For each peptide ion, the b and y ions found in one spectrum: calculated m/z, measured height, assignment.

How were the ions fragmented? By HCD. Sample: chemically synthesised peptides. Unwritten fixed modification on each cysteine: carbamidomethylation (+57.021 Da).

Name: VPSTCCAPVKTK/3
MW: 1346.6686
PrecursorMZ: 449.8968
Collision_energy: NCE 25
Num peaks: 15
147.113 2 y1
197.128 12 b2
248.160 7 y2
286.692 17 y5 2+
376.255 7 y3
475.324 5 y4
482.241 10 y8 2+
532.765 12 y9 2+
545.239 2 b5
572.377 55 y5
576.281 55 y10 2+
624.807 100 y11 2+
643.414 5 y6
705.269 5 b6
803.444 2 y7

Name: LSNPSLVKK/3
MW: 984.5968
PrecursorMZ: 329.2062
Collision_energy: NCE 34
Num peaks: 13
147.113 46 y1
187.642 1 y3 2+
201.123 33 b2
275.208 86 y2
287.700 1 y5 2+
315.166 8 b3
336.226 51 y6 2+
374.276 45 y3
393.248 2 y7 2+
412.219 4 b4
487.360 31 y4
574.392 62 y5
671.445 100 y6

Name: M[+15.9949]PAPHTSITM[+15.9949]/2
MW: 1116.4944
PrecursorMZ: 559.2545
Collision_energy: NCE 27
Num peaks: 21
166.053 100 y1
245.095 20 b2
267.101 95 y2
316.133 16 b3
369.666 5 b7 2+
380.185 5 y3
413.185 2 b4
426.208 5 b8 2+
467.217 4 y4
476.731 10 b9 2+
485.737 5 y9 2+
550.244 27 b5
568.265 4 y5
651.292 5 b6
705.324 4 y6
738.324 10 b7
802.376 30 y7
851.408 40 b8
873.413 11 y8
952.456 30 b9
970.466 17 y9

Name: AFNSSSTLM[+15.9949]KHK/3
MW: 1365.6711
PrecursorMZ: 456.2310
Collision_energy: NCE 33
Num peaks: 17
147.113 89 y1
219.113 66 b2
284.172 71 y2
387.221 15 y6 2+
412.267 18 y3
430.737 24 y7 2+
474.253 30 y8 2+
517.769 71 y9 2+
542.261 8 b10 2+
559.302 29 y4
574.790 100 y10 2+
648.324 32 y11 2+
672.386 26 y5
773.434 31 y6
860.466 48 y7
947.498 26 y8
1034.530 11 y9

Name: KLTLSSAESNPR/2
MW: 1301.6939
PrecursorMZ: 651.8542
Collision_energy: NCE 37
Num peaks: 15
175.119 5 y1
242.186 18 b2
272.172 19 y2
343.234 7 b3
386.215 3 y3
456.318 3 b4
473.247 26 y4
602.289 11 y5
673.326 18 y6
760.358 39 y7
847.390 96 y8
960.474 45 y9
1031.537 2 b10
1061.522 100 y10
1174.606 36 y11

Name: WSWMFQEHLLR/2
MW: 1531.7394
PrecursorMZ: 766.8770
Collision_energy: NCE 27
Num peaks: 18
175.119 21 y1
274.119 28 b2
288.203 7 y2
401.287 19 y3
460.198 26 b3
471.761 6 y7 2+
537.282 6 y8 2+
538.346 26 y4
591.238 5 b4
630.321 78 y9 2+
667.389 20 y5
673.837 49 y10 2+
795.447 38 y6
942.516 100 y7
1073.556 67 y8
1259.635 28 y9
1346.667 27 y10
1358.635 7 b10

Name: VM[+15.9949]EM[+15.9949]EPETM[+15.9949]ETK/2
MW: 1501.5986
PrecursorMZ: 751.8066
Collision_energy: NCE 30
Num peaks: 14
147.113 5 y1
247.111 51 b2
248.160 11 y2
376.154 29 b3
523.189 14 b4
524.238 5 y4
564.233 4 y9 2+
625.286 13 y5
652.232 14 b5
702.272 24 y11 2+
851.382 100 y7
980.424 27 y8
1127.459 19 y9
1256.502 55 y10

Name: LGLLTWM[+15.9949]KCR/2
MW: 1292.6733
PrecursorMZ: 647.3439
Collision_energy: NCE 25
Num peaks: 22
171.113 7 b2
175.119 14 y1
284.197 74 b3
335.150 18 y2
397.281 16 b4
398.683 2 y5 2+
449.207 21 y6 2+
463.245 15 y3
498.329 10 b5
505.749 59 y7 2+
562.291 44 y8 2+
590.802 57 y9 2+
610.280 27 y4
684.408 5 b6
796.359 56 y5
831.443 3 b7
897.407 100 y6
959.538 4 b8
1010.491 28 y7
1119.569 6 b9
1123.575 3 y8
1180.597 4 y9

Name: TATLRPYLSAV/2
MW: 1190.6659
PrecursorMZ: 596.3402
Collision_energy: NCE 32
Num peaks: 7
173.092 14 b2
274.140 19 b3
403.232 15 y7 2+
459.774 1 y8 2+
805.457 100 y7
918.541 7 y8
1019.588 10 y9